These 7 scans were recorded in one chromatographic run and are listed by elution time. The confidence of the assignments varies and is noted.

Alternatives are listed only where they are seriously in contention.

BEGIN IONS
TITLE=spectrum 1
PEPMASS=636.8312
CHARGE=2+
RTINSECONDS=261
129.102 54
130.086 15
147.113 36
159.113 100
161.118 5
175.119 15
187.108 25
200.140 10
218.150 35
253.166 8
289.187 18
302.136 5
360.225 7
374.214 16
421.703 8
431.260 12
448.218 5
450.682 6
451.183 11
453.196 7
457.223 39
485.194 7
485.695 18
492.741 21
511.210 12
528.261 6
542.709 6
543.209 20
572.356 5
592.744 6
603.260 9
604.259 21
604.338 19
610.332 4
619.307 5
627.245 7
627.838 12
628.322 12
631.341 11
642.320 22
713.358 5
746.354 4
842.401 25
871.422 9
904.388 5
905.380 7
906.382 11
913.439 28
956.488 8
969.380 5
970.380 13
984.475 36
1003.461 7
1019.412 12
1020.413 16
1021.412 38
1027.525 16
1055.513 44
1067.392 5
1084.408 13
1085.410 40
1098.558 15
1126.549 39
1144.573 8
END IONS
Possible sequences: unassigned

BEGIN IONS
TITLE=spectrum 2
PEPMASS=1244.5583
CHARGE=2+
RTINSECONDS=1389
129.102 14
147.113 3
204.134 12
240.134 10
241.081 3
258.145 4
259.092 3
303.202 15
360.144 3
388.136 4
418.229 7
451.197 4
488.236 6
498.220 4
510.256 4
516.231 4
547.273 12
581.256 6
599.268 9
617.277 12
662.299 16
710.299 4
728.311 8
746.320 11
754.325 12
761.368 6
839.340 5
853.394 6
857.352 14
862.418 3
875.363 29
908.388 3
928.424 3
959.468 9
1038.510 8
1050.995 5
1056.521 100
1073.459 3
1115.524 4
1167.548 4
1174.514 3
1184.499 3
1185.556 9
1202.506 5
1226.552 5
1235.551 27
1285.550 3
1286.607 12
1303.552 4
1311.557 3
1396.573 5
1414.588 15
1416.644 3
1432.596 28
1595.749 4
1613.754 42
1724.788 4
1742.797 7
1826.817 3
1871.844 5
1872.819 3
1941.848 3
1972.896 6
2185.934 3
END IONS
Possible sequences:
- EEEKTEEPTETEPPTVDEDVGK (prob. 99%)
Monoisotopic mass: 2487.1024 Da; Mass error: -0.1 ppm; Protein: Endoplasmin (Hsp90b1, A0A2B4RPD3); Position in protein: 23-44; Termini: one end was not made by the enzyme
Peaks accounted for: 147.113 [y1+], 204.134 [y2+], 303.202 [y3+], 418.229 [y4+], 547.273 [y5+], 662.299 [y6+], 761.368 [y7+], 862.418 [y8+], 959.468 [y9+], 1056.521 [y10+], 1185.556 [y11+], 1286.607 [y12+], 1613.754 [y15+], 1742.797 [y16+], 1871.844 [y17+], 1972.896 [y18+], 1050.995 [y19++], 1115.524 [y20++], 259.092 [b2+], 388.136 [b3+], 516.231 [b4+], 617.277 [b5+], 746.320 [b6+], 875.363 [b7+], 1073.459 [b9+], 1202.506 [b10+], 1303.552 [b11+], 1432.596 [b12+], 1826.817 [b16+], 1941.848 [b17+], 129.102 [y1-H2O+], 1038.510 [y10-H2O+], 1167.548 [y11-H2O+], 1595.749 [y15-H2O+], 1724.788 [y16-H2O+], 241.081 [b2-H2O+], 498.220 [b4-H2O+], 599.268 [b5-H2O+], 728.311 [b6-H2O+], 857.352 [b7-H2O+], 1184.499 [b10-H2O+], 1285.550 [b11-H2O+], 1414.588 [b12-H2O+], 360.144 [a3+], 488.236 [a4+], 1174.514 [a10+], 1235.551 [precursor-H2O++], 240.134 [EK-H2O internal], 258.145 [EK internal], 510.256 [PPTVD internal]

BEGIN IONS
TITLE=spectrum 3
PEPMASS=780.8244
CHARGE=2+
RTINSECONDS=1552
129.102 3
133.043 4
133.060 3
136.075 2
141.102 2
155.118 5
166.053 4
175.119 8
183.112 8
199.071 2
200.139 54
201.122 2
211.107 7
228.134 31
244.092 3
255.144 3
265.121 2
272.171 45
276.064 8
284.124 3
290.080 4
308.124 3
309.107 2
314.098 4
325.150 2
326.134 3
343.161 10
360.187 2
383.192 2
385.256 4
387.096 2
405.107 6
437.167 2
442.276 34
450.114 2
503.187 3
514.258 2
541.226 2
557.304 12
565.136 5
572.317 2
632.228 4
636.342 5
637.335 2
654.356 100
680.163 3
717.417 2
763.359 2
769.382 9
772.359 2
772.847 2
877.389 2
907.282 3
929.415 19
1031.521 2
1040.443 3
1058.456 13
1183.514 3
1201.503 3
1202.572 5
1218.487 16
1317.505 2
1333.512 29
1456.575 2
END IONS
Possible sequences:
- NLDC(+57.02)EC(+57.02)DPN(+0.98)GIPR (prob. 99%)
Monoisotopic mass: 1559.6344 Da; Mass error: -0.1 ppm; Protein: Uncharacterized protein (AWC38_SpisGene14139, A0A2B4RSH8); Position in protein: 119-131
Peaks accounted for: 175.119 [y1+], 272.171 [y2+], 385.256 [y3+], 442.276 [y4+], 557.304 [y5+], 654.356 [y6+], 769.382 [y7+], 929.415 [y8+], 1058.456 [y9+], 1218.487 [y10+], 1333.512 [y11+], 228.134 [b2+], 343.161 [b3+], 503.187 [b4+], 632.228 [b5+], 907.282 [b7+], 255.144 [y2-NH3+], 637.335 [y6-NH3+], 1040.443 [y9-H2O+], 211.107 [b2-NH3+], 325.150 [b3-H2O+], 326.134 [b3-NH3+], 200.139 [a2+], 276.064 [DC(+57.02) internal], 290.080 [C(+57.02)E internal], 383.192 [PN(+0.98)GI internal], 387.096 [DC(+57.02)E-H2O internal], 405.107 [DC(+57.02)E internal], 565.136 [DC(+57.02)EC(+57.02) internal], 133.043 [imm. C(cam)]

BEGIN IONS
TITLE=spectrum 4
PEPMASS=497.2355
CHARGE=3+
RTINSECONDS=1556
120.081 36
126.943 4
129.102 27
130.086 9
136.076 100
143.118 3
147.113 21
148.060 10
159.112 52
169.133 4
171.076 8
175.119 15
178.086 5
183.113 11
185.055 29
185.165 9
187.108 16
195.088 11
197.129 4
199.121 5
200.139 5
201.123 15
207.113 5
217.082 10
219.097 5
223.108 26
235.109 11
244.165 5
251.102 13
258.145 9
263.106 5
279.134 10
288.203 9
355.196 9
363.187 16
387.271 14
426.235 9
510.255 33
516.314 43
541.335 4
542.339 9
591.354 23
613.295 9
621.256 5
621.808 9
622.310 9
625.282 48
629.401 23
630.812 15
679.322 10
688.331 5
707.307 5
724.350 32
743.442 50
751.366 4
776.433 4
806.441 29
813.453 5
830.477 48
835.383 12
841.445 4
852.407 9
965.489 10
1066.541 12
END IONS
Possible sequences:
- NN(+0.98)GHTLQVDFSEK (prob. 98%)
Monoisotopic mass: 1488.6845 Da; Mass error: +0.1 ppm
Peaks accounted for: 147.113 [y1+], 363.187 [y3+], 510.255 [y4+], 625.282 [y5+], 724.350 [y6+], 852.407 [y7+], 965.489 [y8+], 1066.541 [y9+], 630.812 [y11++], 688.331 [y12++], 263.106 [b5++], 129.102 [y1-H2O+], 130.086 [y1-NH3+], 258.145 [y2-H2O+], 835.383 [y7-NH3+], 621.808 [y11-H2O++], 679.322 [y12-H2O++], 621.256 [b6-NH3+], 120.081 [imm. F], 622.310 [y11-H2O++ isotope]

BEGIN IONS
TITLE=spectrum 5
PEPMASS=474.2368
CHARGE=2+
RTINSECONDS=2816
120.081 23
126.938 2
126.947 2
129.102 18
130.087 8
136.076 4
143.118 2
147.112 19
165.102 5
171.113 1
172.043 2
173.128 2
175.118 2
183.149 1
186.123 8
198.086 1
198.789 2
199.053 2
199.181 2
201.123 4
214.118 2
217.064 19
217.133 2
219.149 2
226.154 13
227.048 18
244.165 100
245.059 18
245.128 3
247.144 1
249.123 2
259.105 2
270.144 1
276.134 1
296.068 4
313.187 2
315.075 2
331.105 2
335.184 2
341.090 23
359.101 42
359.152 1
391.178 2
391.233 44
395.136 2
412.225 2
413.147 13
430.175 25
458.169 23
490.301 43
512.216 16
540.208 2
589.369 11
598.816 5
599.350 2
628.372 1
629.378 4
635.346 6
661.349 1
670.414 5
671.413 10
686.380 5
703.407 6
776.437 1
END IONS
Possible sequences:
- C(+39.99)TNVVFPK (prob. 75%)
Peaks accounted for: 147.112 [y1+], 244.165 [y2+], 391.233 [y3+], 490.301 [y4+], 589.369 [y5+], 703.407 [y6+], 245.059 [b2+], 359.101 [b3+], 458.169 [b4+], 129.102 [y1-H2O+], 130.087 [y1-NH3+], 226.154 [y2-H2O+], 686.380 [y6-NH3+], 227.048 [b2-H2O+], 341.090 [b3-H2O+], 540.208 [b5-NH3+], 217.064 [a2+], 331.105 [a3+], 430.175 [a4+], 186.123 [NV-CO internal], 214.118 [NV internal], 217.133 [FP-CO internal], 219.149 [VF-CO internal], 245.128 [FP internal], 247.144 [VF internal], 313.187 [NVV internal], 120.081 [imm. F]

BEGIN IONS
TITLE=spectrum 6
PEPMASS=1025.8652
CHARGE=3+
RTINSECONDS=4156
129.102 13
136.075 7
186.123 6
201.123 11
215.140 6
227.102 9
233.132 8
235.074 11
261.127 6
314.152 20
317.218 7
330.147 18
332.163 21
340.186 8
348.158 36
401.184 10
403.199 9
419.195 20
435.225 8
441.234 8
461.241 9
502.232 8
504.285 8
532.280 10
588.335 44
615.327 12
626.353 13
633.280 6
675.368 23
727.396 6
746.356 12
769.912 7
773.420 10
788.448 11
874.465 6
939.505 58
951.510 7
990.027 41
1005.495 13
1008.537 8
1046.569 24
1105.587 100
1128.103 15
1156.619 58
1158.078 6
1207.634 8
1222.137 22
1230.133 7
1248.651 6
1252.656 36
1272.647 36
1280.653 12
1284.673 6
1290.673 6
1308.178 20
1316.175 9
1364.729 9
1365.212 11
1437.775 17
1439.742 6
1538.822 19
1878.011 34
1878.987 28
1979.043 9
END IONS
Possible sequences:
- ISM(+15.99)LATMGYITPEITGKFPGYLSP(+15.99)SAGLK (prob. 70%)
Peaks accounted for: 317.218 [y3+], 588.335 [y6+], 675.368 [y7+], 788.448 [y8+], 951.510 [y9+], 1008.537 [y10+], 1105.587 [y11+], 1252.656 [y12+], 1437.775 [y14+], 1538.822 [y15+], 769.912 [y15++], 1878.011 [y18+], 939.505 [y18++], 1979.043 [y19+], 990.027 [y19++], 1046.569 [y20++], 1128.103 [y21++], 1156.619 [y22++], 1222.137 [y23++], 1272.647 [y24++], 1308.178 [y25++], 1364.729 [y26++], 201.123 [b2+], 348.158 [b3+], 461.241 [b4+], 532.280 [b5+], 129.102 [y1-H2O+], 330.147 [b3-H2O+], 746.356 [b7-H2O+], 504.285 [a5+], 186.123 [GK internal], 215.140 [IT internal], 227.102 [PE internal], 233.132 [M(+15.99)L-CO internal], 235.074 [SM(+15.99) internal], 261.127 [M(+15.99)L internal], 332.163 [M(+15.99)LA internal], 340.186 [PEI internal], 419.195 [SM(+15.99)LA internal], 435.225 [GYIT internal], 441.234 [ITPE internal], 626.353 [PEITGK internal], 136.075 [imm. Y]

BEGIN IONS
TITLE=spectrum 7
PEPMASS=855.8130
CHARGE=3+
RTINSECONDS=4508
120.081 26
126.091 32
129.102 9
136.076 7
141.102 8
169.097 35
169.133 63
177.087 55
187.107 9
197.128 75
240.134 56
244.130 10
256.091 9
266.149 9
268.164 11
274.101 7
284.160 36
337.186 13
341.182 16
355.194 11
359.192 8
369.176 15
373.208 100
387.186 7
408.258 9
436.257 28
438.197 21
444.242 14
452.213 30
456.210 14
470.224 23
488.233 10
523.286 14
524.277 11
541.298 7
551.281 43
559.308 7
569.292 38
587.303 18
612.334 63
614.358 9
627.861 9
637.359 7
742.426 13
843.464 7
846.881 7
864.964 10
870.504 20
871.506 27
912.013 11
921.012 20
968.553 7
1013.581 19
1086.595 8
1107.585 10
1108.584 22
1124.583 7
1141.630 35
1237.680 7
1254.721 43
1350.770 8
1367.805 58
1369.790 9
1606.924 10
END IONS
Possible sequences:
- EGSITVPAGFKLQTGLQLIPAAPVSA (prob. 90%)
Monoisotopic mass: 2564.4214 Da; Mass error: -1.6 ppm; Termini: one end was not made by the enzyme
Peaks accounted for: 177.087 [y2+], 373.208 [y4+], 444.242 [y5+], 612.334 [y7+], 274.101 [b3+], 387.186 [b4+], 488.233 [b5+], 587.303 [b6+], 921.012 [b18++], 355.194 [y4-H2O+], 256.091 [b3-H2O+], 369.176 [b4-H2O+], 470.224 [b5-H2O+], 569.292 [b6-H2O+], 912.013 [b18-H2O++], 968.553 [b19-H2O++], 359.192 [a4+], 559.308 [a6+], 240.134 [PAA internal], 266.149 [PVS-H2O internal], 268.164 [VPA internal], 284.160 [PVS internal], 337.186 [PAAP internal], 436.257 [PAAPV internal], 523.286 [PAAPVS internal], 120.081 [imm. F]

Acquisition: The protein sample was treated with trypsin for digestion. The technique used to fragment the peptides was HCD.